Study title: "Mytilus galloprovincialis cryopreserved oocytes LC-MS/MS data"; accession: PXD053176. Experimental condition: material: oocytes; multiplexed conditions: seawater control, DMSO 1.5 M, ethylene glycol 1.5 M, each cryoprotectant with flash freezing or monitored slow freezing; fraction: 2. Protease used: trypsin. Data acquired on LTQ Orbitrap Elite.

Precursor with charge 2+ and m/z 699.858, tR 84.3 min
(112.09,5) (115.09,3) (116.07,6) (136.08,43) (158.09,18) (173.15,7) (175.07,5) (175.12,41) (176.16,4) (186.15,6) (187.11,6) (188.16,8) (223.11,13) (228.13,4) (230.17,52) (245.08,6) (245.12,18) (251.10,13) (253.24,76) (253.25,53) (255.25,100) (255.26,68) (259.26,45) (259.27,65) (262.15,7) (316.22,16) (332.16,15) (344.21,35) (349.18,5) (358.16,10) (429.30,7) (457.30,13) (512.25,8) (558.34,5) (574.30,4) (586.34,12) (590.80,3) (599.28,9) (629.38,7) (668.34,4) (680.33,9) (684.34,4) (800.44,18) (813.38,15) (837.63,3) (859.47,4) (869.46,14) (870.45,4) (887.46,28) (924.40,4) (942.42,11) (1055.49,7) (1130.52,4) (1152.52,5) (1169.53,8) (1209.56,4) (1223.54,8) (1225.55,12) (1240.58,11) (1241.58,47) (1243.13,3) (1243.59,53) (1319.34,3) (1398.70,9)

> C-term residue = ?
R, arginine.

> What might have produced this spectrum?
(+229.16)-NLEDVSYSSR [secure, 99%]

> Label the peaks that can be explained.
175.12 [y1], 262.15 [y2], 349.18 [y3], 512.25 [y4], 599.28 [y5], 813.38 [y7], 942.42 [y8], 1055.49 [y9], 344.21 [b1], 457.30 [b2], 586.34 [b3], 800.44 [b5], 887.46 [b6], 158.09 [y1-NH3], 245.12 [y2-NH3], 332.16 [y3-NH3], 680.33 [y6-H2O], 924.40 [y8-H2O], 684.34 [b4-NH3], 869.46 [b6-H2O], 870.45 [b6-NH3], 316.22 [a1], 429.30 [a2], 558.34 [a3], 859.47 [a6], 1398.70 [prec], 358.16 [int LED], 112.09 [immonium R-NH3], 136.08 [immonium Y], 230.17 [whole tag]

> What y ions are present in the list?
y1, y2, y3, y4, y5, y7, y8 and y9.